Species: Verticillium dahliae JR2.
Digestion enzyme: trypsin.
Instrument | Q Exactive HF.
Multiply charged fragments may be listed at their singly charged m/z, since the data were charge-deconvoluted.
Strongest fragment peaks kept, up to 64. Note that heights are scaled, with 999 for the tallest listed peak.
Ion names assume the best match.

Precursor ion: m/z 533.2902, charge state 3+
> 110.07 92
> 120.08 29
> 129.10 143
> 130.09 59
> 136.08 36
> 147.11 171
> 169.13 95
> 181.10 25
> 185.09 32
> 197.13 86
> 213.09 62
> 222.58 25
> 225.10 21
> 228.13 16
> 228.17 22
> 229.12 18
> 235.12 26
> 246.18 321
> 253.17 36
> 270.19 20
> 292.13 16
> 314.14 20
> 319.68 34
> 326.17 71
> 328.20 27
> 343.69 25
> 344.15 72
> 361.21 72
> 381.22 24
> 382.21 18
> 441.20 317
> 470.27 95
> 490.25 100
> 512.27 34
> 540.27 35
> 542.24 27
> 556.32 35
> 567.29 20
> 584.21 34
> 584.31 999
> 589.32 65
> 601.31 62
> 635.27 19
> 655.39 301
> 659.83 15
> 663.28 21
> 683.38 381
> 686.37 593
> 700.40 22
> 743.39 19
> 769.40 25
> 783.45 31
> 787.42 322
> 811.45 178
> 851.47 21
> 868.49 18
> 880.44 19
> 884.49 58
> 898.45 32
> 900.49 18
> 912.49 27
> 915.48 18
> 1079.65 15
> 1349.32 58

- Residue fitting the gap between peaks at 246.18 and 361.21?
  The interval measures 115.03 and matches aspartate (D), residue mass 115.03.

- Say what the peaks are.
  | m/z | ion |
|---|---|
| 147.11 | y1 |
| 246.18 | y2 |
| 361.21 | y3 |
| 490.25 | y4 |
| 589.32 | y5 |
| 686.37 | y6 |
| 343.69 | y6 2+ |
| 787.42 | y7 |
| 915.48 | y8 |
| 270.19 | b2 |
| 470.27 | b4 |
| 584.31 | b5 |
| 683.38 | b6 |
| 811.45 | b7 |
| 912.49 | b8 |
| 129.10 | y1-H2O |
| 130.09 | y1-NH3 |
| 228.17 | y2-H2O |
| 769.40 | y7-H2O |
| 898.45 | y8-NH3 |
| 253.17 | b2-NH3 |
| 381.22 | b3-H2O |
| 382.21 | b3-NH3 |
| 567.29 | b5-NH3 |
| 556.32 | a5 |
| 655.39 | a6 |
| 783.45 | a7 |
| 884.49 | a8 |
| 169.13 | int(PV-CO) |
| 197.13 | int(PV) |
| 228.13 | int(VQ) |
| 229.12 | int(VE) |
| 326.17 | int(PVE) |
| 344.15 | int(VED) |
| 441.20 | int(PVED) |
| 540.27 | int(PVEDV) |

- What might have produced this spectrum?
  1. LREANVQTPVEDVK [secure, 99%]

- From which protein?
  Uncharacterized protein (BJF96_g5466, A0A2J8EWS0), residues 520 to 533; the same sequence is also encoded elsewhere (other genes: 1).